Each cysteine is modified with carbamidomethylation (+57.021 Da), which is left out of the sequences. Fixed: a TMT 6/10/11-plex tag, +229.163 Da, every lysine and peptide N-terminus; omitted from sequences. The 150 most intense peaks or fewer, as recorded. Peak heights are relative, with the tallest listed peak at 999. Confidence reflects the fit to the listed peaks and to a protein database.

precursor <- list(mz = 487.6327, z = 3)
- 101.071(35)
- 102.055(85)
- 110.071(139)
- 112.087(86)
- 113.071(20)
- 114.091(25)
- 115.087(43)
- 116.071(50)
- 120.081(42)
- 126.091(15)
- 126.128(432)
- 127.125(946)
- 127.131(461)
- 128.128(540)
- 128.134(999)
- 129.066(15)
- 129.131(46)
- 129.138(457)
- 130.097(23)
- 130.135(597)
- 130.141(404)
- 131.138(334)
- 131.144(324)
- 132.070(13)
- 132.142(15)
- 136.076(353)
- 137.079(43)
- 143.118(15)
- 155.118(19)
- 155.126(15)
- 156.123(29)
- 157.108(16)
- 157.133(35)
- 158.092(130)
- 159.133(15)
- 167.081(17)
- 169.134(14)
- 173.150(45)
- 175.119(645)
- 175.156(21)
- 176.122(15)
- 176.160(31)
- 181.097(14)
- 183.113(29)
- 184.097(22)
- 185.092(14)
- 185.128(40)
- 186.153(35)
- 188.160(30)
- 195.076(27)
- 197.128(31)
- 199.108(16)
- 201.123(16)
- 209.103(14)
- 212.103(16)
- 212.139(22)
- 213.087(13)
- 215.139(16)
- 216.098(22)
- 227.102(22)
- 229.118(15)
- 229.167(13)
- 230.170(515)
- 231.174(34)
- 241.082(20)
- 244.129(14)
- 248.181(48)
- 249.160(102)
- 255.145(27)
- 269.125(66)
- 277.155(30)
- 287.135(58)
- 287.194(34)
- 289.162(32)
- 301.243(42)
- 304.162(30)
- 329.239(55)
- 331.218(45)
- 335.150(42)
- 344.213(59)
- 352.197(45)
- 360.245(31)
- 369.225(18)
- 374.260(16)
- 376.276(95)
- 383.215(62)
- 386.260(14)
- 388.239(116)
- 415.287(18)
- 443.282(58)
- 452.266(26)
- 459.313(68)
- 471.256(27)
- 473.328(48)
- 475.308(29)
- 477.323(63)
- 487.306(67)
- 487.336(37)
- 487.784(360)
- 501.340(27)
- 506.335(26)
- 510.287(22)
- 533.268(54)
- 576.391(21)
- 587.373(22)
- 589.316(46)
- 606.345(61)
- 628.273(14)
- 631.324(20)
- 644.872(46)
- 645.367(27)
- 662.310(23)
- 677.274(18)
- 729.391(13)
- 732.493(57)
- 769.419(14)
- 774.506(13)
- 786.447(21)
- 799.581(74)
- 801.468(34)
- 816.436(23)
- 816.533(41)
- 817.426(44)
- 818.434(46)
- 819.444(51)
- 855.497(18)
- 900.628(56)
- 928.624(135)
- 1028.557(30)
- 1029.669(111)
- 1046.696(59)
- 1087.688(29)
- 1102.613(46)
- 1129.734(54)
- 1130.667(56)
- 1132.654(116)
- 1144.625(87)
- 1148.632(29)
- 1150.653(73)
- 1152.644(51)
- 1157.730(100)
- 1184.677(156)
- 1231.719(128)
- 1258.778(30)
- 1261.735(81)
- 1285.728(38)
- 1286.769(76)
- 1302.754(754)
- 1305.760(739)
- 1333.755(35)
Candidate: VIKETQER (prob. 99%)
Mass error: -0.1 ppm
Share of listed intensity explained: 57%
Bonds covered: 7 of 7
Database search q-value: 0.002
Neutral mass: 1459.876 Da
Fragment ions: 128.13 tag reporter; 127.13 tag reporter; 175.12 y1; 130.14 tag reporter; 128.13 tag reporter; 230.17 intact tag; 127.13 tag reporter; 129.14 tag reporter; 126.13 tag reporter; 130.14 tag reporter; 131.14 tag reporter; 131.14 tag reporter; 928.62 b4; 158.09 y1-NH3; 1132.65 y7; 1029.67 b5; 1157.73 b6; 112.09 Imm-R-NH3; 102.06 Imm-E; 1286.77 b7; 799.58 b3; 287.14 y2-NH3; 900.63 a4; 329.24 b1; 533.27 y4; 1129.73 a6; 129.13 tag reporter; 301.24 a1; 101.07 Imm-Q; 231.17 intact tag+i; 1258.78 a7; 304.16 y2; 506.34 b5-H2O^2; 662.31 y5; 510.29 y6^2; 157.11 y1-H2O; 132.14 tag reporter+i; 176.12 y1+i

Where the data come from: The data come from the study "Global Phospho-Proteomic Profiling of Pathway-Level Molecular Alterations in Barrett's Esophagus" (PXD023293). Taxonomy: Homo sapiens. Recorded for this sample: material: esophageal biopsy; multiplexed: Barrett's esophagus, paired adjacent normal and non-Barrett's control biopsies. Cleaved with trypsin. The mass spectrometer used for acquisition was Q Exactive HF-X. Processing: isotope clusters collapsed and converted to charge 1; other peaks left as measured.